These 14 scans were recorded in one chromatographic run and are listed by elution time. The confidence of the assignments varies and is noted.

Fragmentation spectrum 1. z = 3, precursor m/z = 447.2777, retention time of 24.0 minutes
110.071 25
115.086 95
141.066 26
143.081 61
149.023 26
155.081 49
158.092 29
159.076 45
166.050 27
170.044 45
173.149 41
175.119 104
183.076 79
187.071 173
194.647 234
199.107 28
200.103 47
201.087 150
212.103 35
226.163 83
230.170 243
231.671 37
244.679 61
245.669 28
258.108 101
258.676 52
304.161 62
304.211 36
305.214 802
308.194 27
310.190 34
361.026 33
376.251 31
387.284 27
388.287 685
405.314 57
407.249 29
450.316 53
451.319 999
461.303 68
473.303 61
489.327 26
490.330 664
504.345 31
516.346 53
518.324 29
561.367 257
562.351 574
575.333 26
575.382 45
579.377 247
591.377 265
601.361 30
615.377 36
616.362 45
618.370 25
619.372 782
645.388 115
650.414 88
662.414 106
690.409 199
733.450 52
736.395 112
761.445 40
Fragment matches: 451.32 = y(1), 226.16 = y(1)^2+, 579.38 = y(2), 650.41 = y(3), 490.33 = b(2), 245.67 = b(2)^2+, 619.37 = b(3), 310.19 = b(3)^2+, 690.41 = b(4), 761.45 = b(5), 561.37 = y(2)-H2O, 562.35 = y(2)-NH3, 473.30 = b(2)-NH3, 601.36 = b(3)-H2O, 405.31 = a(1), 591.38 = a(3), 662.41 = a(4), 733.45 = a(5), 115.09 = AA-CO internal, 143.08 = AA internal, 159.08 = GE-CO internal, 183.08 = EA-H2O internal, 187.07 = GE internal, 200.10 = AQ internal, 201.09 = EA internal, 258.11 = GEA internal, 305.21 = tag ion
Top candidate: K[+304.2071]GEAAQK[+304.2071]
Chance of being right: 50%
Observed mass: 1338.811 Da

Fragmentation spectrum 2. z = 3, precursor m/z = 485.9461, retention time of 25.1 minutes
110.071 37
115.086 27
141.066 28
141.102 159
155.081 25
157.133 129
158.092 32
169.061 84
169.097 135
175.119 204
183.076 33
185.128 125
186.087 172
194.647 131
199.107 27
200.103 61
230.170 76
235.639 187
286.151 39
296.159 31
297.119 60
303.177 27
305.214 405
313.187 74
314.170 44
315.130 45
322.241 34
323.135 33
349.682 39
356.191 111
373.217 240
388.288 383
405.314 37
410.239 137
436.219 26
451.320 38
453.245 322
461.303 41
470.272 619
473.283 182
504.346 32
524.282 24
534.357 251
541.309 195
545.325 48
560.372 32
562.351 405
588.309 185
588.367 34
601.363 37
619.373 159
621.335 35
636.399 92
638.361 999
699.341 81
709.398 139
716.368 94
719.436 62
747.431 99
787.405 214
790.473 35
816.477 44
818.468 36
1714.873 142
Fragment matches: 175.12 = y(1), 373.22 = y(3), 470.27 = y(4), 235.64 = y(4)^2+, 541.31 = y(5), 638.36 = y(6), 709.40 = y(7), 562.35 = b(2), 619.37 = b(3), 747.43 = b(4), 818.47 = b(5), 158.09 = y(1)-NH3, 356.19 = y(3)-NH3, 453.25 = y(4)-NH3, 524.28 = y(5)-NH3, 621.34 = y(6)-NH3, 545.33 = b(2)-NH3, 601.36 = b(3)-H2O, 405.31 = a(1), 534.36 = a(2), 719.44 = a(4), 790.47 = a(5), 141.10 = AP-CO internal, 169.10 = AP internal, 186.09 = GQ internal, 199.11 = PT internal, 200.10 = QA internal, 296.16 = PPT internal, 297.12 = EGQ-H2O internal, 315.13 = EGQ internal, 305.21 = tag ion
Top candidate: K[+304.2071]EGQAPAPPTR
Chance of being right: 95%
Runners-up: [+304.2071]-KEGQAPAPPTR (confidence 5%)
Observed mass: 1454.816 Da

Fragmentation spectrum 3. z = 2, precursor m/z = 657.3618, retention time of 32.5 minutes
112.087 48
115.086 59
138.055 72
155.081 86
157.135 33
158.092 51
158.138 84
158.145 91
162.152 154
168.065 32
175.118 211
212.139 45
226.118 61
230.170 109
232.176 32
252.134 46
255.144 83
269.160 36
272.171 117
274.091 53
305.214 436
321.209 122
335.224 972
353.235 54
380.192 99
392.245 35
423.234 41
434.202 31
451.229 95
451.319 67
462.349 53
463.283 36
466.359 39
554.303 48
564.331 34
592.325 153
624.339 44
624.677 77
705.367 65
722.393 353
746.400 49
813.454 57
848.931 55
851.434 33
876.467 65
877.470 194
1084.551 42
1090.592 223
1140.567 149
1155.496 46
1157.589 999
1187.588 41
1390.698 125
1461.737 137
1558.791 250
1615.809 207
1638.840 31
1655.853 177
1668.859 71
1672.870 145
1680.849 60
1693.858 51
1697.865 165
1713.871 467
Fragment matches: 175.12 = y(1), 272.17 = y(2), 722.39 = y(7), 851.43 = y(8), 392.25 = b(1), 463.28 = b(2), 592.33 = b(3), 746.40 = b(5), 158.09 = y(1)-NH3, 255.14 = y(2)-NH3, 705.37 = y(7)-NH3, 564.33 = a(3), 112.09 = imm(R-NH3), 305.21 = tag ion
Top candidate: [+304.2071]-SAEPGPQAPR
Chance of being right: 85%
Observed mass: 1312.709 Da

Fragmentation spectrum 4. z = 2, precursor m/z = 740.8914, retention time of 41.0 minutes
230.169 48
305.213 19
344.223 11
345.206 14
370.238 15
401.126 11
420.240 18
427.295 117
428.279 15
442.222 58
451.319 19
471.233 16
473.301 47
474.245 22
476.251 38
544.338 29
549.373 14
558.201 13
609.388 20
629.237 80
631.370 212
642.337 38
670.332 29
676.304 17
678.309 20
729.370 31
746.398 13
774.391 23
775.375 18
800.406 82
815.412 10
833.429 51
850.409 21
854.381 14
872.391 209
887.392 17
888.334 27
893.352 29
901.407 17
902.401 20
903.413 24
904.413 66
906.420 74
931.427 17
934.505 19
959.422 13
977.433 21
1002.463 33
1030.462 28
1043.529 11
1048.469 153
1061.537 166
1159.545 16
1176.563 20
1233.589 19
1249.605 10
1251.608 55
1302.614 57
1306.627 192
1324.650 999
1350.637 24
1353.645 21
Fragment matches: 451.32 = y(1), 609.39 = y(3), 746.40 = y(4), 833.43 = y(5), 1061.54 = y(7), 420.24 = b(1), 872.39 = b(5), 959.42 = b(6), 1030.46 = b(7), 729.37 = y(4)-NH3, 815.41 = y(5)-H2O, 1043.53 = y(7)-H2O, 854.38 = b(5)-H2O, 931.43 = a(6), 1002.46 = a(7), 305.21 = tag ion
Top candidate: [+304.2071]-DVESDSAK[+304.2071] and a sodium ion in place of a proton (+21.982 Da), position not fixed by the fragments
Chance of being right: 90%
Observed mass: 1479.768 Da

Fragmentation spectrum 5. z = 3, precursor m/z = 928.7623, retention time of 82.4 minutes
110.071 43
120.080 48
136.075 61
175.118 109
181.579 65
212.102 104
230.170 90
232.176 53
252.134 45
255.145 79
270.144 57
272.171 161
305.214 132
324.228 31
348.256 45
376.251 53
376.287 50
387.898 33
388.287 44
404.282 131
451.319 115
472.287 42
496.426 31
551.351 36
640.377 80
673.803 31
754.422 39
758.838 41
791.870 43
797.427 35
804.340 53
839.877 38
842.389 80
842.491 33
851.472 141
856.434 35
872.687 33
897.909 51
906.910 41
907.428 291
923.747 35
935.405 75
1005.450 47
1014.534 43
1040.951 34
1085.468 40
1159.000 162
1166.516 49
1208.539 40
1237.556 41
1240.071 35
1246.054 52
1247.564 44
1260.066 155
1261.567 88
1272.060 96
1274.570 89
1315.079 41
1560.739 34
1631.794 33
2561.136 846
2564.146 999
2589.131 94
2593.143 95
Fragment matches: 175.12 = y(1), 272.17 = y(2), 472.29 = y(4), 640.38 = y(6), 754.42 = y(7), 851.47 = y(8), 1014.53 = y(9), 791.87 = y(14)^2+, 842.39 = y(15)^2+, 906.91 = y(16)^2+, 404.28 = b(1), 551.35 = b(2), 255.15 = y(2)-NH3, 897.91 = y(16)-H2O^2+, 2593.14 = b(20)-NH3, 376.29 = a(1), 907.43 = parent-CH4SO^3+, 252.13 = PAT-H2O internal, 270.14 = PAT internal, 120.08 = imm(F), 136.08 = imm(Y), 305.21 = tag ion
Top candidate: [+304.2071]-VFC[+57.0215]NM[+15.9949]ETGETC[+57.0215]VYPNPATVPR, carrying a sodium ion in place of a proton (+21.982 Da) at an undetermined site
Chance of being right: 90%
Observed mass: 2783.265 Da

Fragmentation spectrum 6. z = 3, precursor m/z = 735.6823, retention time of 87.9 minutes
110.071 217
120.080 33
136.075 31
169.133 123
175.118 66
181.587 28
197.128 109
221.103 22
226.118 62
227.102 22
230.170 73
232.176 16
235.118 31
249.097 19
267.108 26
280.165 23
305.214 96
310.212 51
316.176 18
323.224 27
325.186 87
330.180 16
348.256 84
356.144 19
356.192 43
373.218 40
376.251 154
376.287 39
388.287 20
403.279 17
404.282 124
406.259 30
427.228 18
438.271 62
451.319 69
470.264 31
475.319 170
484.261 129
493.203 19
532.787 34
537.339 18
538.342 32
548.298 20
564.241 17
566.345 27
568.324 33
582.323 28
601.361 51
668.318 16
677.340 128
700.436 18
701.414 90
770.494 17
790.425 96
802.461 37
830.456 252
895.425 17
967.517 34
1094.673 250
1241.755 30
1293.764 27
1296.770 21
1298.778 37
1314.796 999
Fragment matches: 175.12 = y(1), 895.43 = y(8), 376.25 = b(1), 548.30 = b(3), 677.34 = b(4), 790.43 = b(5), 348.26 = a(1), 136.08 = imm(Y), 305.21 = tag ion
Top candidate: [+304.2071]-AGDEIIC[+57.0215]MDEVYGGTNR at M+1
Chance of being right: 75%
Observed mass: 2204.025 Da (M+1 peak)

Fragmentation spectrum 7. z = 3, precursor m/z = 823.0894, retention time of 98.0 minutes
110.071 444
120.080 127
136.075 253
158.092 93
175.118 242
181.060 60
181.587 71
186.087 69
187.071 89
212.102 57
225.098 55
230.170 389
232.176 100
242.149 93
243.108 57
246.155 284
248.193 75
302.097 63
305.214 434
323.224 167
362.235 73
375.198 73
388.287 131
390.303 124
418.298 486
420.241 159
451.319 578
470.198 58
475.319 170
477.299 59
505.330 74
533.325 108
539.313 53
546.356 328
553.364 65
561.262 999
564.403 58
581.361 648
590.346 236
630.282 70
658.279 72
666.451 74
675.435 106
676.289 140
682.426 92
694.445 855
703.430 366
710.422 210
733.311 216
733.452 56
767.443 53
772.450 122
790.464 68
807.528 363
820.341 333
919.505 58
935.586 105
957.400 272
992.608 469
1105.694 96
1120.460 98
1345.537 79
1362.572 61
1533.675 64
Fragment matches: 175.12 = y(1), 246.16 = y(2), 375.20 = y(3), 561.26 = y(5), 676.29 = y(6), 733.31 = y(7), 820.34 = y(8), 957.40 = y(9), 1120.46 = y(10), 1362.57 = y(12), 418.30 = b(1), 581.36 = b(2), 694.45 = b(3), 807.53 = b(4), 935.59 = b(5), 992.61 = b(6), 1105.69 = b(7), 158.09 = y(1)-NH3, 658.28 = y(6)-H2O, 470.20 = y(9)-H2O^2+, 1345.54 = y(12)-NH3, 390.30 = a(1), 553.36 = a(2), 666.45 = a(3), 186.09 = QG internal, 187.07 = GE internal, 225.10 = HS internal, 242.15 = LQ internal, 243.11 = QN internal, 302.10 = N[+0.9840]GE internal, 110.07 = imm(H), 136.08 = imm(Y), 305.21 = tag ion
Top candidate: [+304.2071]-LYLLQGIQNYHSGN[+0.9840]GEEAR
Chance of being right: 99%
Observed mass: 2466.246 Da

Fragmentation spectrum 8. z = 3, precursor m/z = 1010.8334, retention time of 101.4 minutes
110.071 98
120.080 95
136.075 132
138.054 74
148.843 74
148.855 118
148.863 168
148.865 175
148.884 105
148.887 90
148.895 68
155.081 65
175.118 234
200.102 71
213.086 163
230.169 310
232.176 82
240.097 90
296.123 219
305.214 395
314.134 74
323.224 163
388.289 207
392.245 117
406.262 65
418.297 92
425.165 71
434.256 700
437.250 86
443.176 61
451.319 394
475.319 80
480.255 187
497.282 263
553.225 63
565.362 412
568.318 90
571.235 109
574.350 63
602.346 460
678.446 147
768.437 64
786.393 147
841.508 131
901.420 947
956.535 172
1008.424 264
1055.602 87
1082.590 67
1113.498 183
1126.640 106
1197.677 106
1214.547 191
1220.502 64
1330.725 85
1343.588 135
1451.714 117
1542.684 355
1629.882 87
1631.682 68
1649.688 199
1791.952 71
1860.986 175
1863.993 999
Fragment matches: 451.32 = y(1), 565.36 = y(2), 678.45 = y(3), 841.51 = y(4), 956.54 = y(5), 1055.60 = y(6), 1126.64 = y(7), 1197.68 = y(8), 434.26 = b(1), 1008.42 = b(6), 1220.50 = b(8), 1649.69 = b(12), 1631.68 = b(12)-H2O, 406.26 = a(1), 296.12 = PDT-H2O internal, 314.13 = PDT internal, 443.18 = PDTE internal, 571.24 = PDTEQ internal, 136.08 = imm(Y), 305.21 = tag ion
Top candidate: [+304.2071]-EP[+15.9949]AC[+57.0215]DDPDTEQAALAAVDYINK[+304.2071]
Chance of being right: 15%
Runners-up: [+304.2071]-EPAC[+57.0215]DDP[+15.9949]DTEQAALAAVDYINK[+304.2071] (confidence 10%)
Observed mass: 3029.478 Da

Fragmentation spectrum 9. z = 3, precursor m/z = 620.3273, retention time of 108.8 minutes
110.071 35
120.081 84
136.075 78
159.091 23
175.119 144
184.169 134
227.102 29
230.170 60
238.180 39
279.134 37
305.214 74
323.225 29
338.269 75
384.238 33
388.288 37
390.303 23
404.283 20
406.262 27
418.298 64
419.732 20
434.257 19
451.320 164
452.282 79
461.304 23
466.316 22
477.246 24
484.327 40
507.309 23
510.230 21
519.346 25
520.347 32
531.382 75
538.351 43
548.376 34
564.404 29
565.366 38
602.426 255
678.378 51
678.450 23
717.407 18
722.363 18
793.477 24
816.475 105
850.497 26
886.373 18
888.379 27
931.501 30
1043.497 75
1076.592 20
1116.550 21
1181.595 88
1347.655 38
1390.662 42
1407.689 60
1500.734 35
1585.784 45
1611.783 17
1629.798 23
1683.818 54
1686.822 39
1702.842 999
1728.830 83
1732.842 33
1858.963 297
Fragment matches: 175.12 = y(1), 717.41 = y(6), 816.48 = y(7), 931.50 = y(8), 1181.60 = y(10), 1407.69 = y(12), 452.28 = b(1), 678.38 = b(3), 1043.50 = b(6), 1585.78 = b(11), 1390.66 = y(12)-NH3, 1858.96 = parent, 120.08 = imm(F), 305.21 = tag ion
Top candidate: [+304.2071]-FPEVEDVVMVNVR with a sodium ion in place of a proton (+21.982 Da); the site is not settled
Chance of being right: 90%
Observed mass: 1857.960 Da

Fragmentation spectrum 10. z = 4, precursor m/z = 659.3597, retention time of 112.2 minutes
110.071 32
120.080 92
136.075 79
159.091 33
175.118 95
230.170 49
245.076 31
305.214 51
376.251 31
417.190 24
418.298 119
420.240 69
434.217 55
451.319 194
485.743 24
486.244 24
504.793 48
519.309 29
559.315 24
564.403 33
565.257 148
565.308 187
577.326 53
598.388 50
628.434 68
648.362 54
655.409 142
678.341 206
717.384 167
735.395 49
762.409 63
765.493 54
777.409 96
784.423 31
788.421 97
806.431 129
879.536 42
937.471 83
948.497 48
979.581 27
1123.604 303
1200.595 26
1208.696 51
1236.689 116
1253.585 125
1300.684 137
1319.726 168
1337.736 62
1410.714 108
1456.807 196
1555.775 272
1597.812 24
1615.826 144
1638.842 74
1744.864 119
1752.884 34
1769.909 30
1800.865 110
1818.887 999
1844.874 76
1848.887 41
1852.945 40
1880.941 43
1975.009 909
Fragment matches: 451.32 = y(1), 598.39 = y(2), 655.41 = y(3), 1456.81 = y(10), 376.25 = b(1), 577.33 = b(4), 648.36 = b(5), 735.40 = b(6), 806.43 = b(7), 937.47 = b(8), 1638.84 = b(14), 1752.88 = b(15), 1880.94 = b(16), 784.42 = y(11)-NH3^2+, 559.32 = b(4)-H2O, 717.38 = b(6)-H2O, 788.42 = b(7)-H2O, 1852.95 = a(16), 120.08 = imm(F), 305.21 = tag ion
Top candidate: [+304.2071]-AGGSASAMLQPLLDNQVGFK[+304.2071] with a sodium ion in place of a proton (+21.982 Da); the site is not settled
Chance of being right: 90%
Observed mass: 2633.410 Da

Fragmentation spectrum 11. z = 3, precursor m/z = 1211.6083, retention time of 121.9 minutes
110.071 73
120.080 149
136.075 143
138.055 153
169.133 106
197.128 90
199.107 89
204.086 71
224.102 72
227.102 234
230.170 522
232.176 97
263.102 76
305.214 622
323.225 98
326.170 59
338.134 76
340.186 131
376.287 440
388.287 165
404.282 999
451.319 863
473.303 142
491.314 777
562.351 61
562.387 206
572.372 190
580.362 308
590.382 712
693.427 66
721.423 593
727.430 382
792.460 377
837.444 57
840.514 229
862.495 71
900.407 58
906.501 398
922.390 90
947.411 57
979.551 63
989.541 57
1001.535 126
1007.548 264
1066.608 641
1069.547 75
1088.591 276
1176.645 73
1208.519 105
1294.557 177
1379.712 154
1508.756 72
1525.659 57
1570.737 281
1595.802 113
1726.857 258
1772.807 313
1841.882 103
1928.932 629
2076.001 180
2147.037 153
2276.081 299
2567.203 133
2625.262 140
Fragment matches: 451.32 = y(1), 580.36 = y(2), 727.43 = y(3), 840.51 = y(4), 1066.61 = y(6), 1841.88 = y(12), 404.28 = b(1), 491.31 = b(2), 590.38 = b(3), 721.42 = b(4), 792.46 = b(5), 906.50 = b(6), 1007.55 = b(7), 1928.93 = b(16), 2076.00 = b(17), 2147.04 = b(18), 2276.08 = b(19), 2567.20 = b(21), 562.35 = y(2)-H2O, 473.30 = b(2)-H2O, 572.37 = b(3)-H2O, 989.54 = b(7)-H2O, 376.29 = a(1), 562.39 = a(3), 693.43 = a(4), 979.55 = a(7), 169.13 = PV-CO internal, 197.13 = PV internal, 199.11 = TP internal, 227.10 = PE internal, 326.17 = PVE internal, 340.19 = PEL internal, 120.08 = imm(F), 136.08 = imm(Y), 305.21 = tag ion
Top candidate: [+304.2071]-VSVMANTPSGPVEAFDFAEYQPELFEK[+304.2071] and a sodium ion in place of a proton (+21.982 Da), position not fixed by the fragments
Chance of being right: 90%
Observed mass: 3631.803 Da

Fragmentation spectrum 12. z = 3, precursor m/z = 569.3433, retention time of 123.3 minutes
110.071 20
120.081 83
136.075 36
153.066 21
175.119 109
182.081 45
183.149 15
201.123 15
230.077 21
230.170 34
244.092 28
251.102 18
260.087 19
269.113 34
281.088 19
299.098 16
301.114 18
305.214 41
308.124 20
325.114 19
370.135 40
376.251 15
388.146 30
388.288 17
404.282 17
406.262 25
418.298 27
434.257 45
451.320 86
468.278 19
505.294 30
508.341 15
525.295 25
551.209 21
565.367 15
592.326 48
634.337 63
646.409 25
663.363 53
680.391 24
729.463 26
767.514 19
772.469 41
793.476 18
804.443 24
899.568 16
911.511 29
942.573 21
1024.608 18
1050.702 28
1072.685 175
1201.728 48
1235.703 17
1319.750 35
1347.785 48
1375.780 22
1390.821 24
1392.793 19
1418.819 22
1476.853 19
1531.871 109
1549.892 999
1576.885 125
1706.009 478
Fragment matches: none
Top candidate: no reliable match
Observed mass: 1705.008 Da

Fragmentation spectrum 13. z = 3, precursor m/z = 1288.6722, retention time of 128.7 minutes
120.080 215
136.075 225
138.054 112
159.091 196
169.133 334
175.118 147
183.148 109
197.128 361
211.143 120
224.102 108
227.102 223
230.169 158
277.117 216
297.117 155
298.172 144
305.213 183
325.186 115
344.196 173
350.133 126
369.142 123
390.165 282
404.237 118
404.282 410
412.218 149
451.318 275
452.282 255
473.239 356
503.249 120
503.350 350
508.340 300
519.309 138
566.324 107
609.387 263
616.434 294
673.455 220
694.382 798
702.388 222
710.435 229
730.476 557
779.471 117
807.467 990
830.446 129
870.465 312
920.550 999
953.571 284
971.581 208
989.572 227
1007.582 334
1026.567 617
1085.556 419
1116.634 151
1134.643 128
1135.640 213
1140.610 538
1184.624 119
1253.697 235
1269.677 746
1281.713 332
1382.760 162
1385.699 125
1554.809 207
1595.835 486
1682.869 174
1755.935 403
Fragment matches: 451.32 = y(1), 508.34 = y(2), 609.39 = y(3), 710.44 = y(4), 870.47 = y(5), 1085.56 = y(7), 1184.62 = y(8), 1385.70 = y(10), 1595.84 = y(12), 452.28 = b(1), 566.32 = b(3), 694.38 = b(4), 807.47 = b(5), 920.55 = b(6), 1007.58 = b(7), 1269.68 = b(9), 1382.76 = b(10), 1554.81 = b(12), 1682.87 = b(13), 989.57 = b(7)-H2O, 779.47 = a(5), 169.13 = PV-CO internal, 183.15 = IP-CO internal, 197.13 = PV internal, 211.14 = IP internal, 277.12 = FE internal, 325.19 = QPV internal, 344.20 = PVF internal, 350.13 = SFD internal, 412.22 = PLSN internal, 473.24 = PVFE internal, 120.08 = imm(F), 305.21 = tag ion
Top candidate: [+304.2071]-FGGQLLSFDIGDQPVFEIPLSNVSQC[+57.0215]TTGK[+304.2071] at M+1
Chance of being right: 60%
Runners-up: [+304.2071]-FGGQLLSFDIGDQ[+0.9840]PVFEIPLSNVSQC[+57.0215]TTGK[+304.2071] (confidence 40%)
Observed mass: 3862.995 Da (M+1 peak)

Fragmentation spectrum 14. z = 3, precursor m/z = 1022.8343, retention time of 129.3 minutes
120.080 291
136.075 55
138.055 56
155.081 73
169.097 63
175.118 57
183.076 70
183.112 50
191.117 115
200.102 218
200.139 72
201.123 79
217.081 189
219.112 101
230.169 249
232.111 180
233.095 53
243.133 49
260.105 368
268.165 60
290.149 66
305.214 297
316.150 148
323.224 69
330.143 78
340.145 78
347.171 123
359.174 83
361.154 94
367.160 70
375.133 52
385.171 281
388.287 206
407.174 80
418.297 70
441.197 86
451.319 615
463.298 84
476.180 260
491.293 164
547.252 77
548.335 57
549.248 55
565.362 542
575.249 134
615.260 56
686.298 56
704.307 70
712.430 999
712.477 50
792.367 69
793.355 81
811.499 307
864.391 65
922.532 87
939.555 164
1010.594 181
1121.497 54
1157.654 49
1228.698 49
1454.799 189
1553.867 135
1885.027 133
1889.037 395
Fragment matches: 451.32 = y(1), 565.36 = y(2), 712.43 = y(3), 811.50 = y(4), 939.56 = y(5), 1010.59 = y(6), 1157.65 = y(7), 1228.70 = y(8), 217.08 = b(2), 316.15 = b(3), 476.18 = b(4), 575.25 = b(5), 793.36 = b(7), 864.39 = b(8), 1121.50 = b(10), 548.34 = y(2)-NH3, 922.53 = y(5)-NH3, 704.31 = b(6)-H2O, 547.25 = a(5), 191.12 = FA-CO internal, 200.10 = AQ internal, 219.11 = FA internal, 232.11 = VC[+57.0215]-CO internal, 233.10 = TM internal, 243.13 = LE internal, 260.11 = VC[+57.0215] internal, 290.15 = FAA internal, 347.17 = QAF internal, 359.17 = VC[+57.0215]V internal, 361.15 = TMQ internal, 375.13 = DVC[+57.0215] internal, 407.17 = C[+57.0215]VF internal, 120.08 = imm(F), 305.21 = tag ion
Top candidate: TDVC[+57.0215]VFAAQEDLETMQAFAQVFNK[+304.2071]
Chance of being right: 99%
Observed mass: 3065.481 Da

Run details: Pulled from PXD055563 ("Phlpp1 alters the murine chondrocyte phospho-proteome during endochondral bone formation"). Sample origin: Mus musculus. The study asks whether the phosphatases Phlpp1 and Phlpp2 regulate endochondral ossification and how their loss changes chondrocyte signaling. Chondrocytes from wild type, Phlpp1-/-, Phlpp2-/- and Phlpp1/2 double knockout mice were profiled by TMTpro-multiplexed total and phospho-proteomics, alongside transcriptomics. Proteolysis: trypsin. The experiment used Orbitrap Fusion Lumos as its mass spectrometer.